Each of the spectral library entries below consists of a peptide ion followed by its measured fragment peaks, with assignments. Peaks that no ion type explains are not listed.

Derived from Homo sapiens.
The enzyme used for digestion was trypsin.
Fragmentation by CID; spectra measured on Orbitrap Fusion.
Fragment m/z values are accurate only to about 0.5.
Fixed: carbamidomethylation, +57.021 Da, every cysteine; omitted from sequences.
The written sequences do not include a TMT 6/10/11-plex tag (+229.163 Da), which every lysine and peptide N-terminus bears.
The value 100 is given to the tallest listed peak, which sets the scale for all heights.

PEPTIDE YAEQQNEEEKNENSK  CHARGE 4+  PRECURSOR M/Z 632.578
376.3 Th / 10 <y1>
463.4 Th / 21 <y2>
546.9 Th / 42 <b7^2+>
560.4 Th / 9 <y3-NH3 or y10^3+>
577.4 Th / 22 <y3>
589.5 Th / 13 <y6^2+>
593.4 Th / 10 <b3>
611.6 Th / 100 <b8^2+>
654.1 Th / 17 <y7^2+>
675.9 Th / 14 <b9^2+>
718.3 Th / 36 <y8^2+>
721.4 Th / 9 <b4>
783.1 Th / 15 <y9^2+>
840.0 Th / 9 <y10^2+>
849.4 Th / 9 <b5>
854.6 Th / 17 <b10^2+>
Certainty: very strong, 99%

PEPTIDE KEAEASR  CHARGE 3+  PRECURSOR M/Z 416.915
175.2 Th / 25 <y1>
245.2 Th / 11 <y2-NH3>
333.2 Th / 31 <y3>
358.8 Th / 46 <b2^2+>
394.3 Th / 34 <b3^2+>
410.9 Th / 67 <prec-H2O^3+>
458.7 Th / 100 <b4^2+>
494.5 Th / 50 <b5^2+>
529.0 Th / 17 <b6-H2O^2+>
533.3 Th / 21 <y5>
537.8 Th / 95 <b6^2+>
Certainty: very strong, 98%

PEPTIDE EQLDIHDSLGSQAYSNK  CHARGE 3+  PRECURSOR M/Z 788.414
541.0 Th / 27 <b7^2+>
577.4 Th / 35 <y3>
631.8 Th / 33 <b9-H2O^2+>
669.5 Th / 26 <b10^2+>
704.1 Th / 32 <b11-H2O^2+>
712.8 Th / 19 <b11^2+>
715.3 Th / 49 <b4>
716.4 Th / 28 <b4 isotope>
740.4 Th / 60 <y4>
777.3 Th / 70 <b12^2+>
811.5 Th / 48 <y5>
812.7 Th / 100 <b13^2+>
825.1 Th / 53 <y13^2+>
828.4 Th / 20 <b5>
894.2 Th / 52 <b14^2+>
939.6 Th / 18 <y6>
994.7 Th / 31 <b16^2+>
1083.6 Th / 45 <y8>
1084.6 Th / 16 <y8 isotope>
Certainty: very strong, 99%

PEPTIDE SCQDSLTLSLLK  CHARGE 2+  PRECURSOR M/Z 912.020
376.2 Th / 31 <y1>
605.3 Th / 17 <b3>
689.5 Th / 21 <y4>
720.3 Th / 100 <b4>
721.3 Th / 20 <b4 isotope>
802.6 Th / 16 <y5>
807.4 Th / 18 <b5>
903.3 Th / 30 <prec-H2O^2+>
920.6 Th / 15 <b6>
1103.8 Th / 80 <y8>
1104.9 Th / 30 <y8 isotope>
1116.6 Th / 15 <b8-H2O>
1134.6 Th / 19 <b8>
1203.5 Th / 13 <b9-H2O>
1316.7 Th / 13 <b10-H2O>
1346.9 Th / 18 <y10>
1447.8 Th / 32 <b11>
Certainty: very strong, 99%

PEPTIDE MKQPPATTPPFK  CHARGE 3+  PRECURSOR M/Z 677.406
376.3 Th / 18 <y1>
423.9 Th / 20 <b3^2+>
523.5 Th / 16 <y2>
556.3 Th / 16 <b6^2+>
592.7 Th / 27 <y9^2+>
606.8 Th / 35 <b7^2+>
620.4 Th / 29 <y3>
657.3 Th / 100 <y10^2+ or b8^2+>
717.5 Th / 90 <y4>
846.6 Th / 20 <b3>
Certainty: very strong, 99%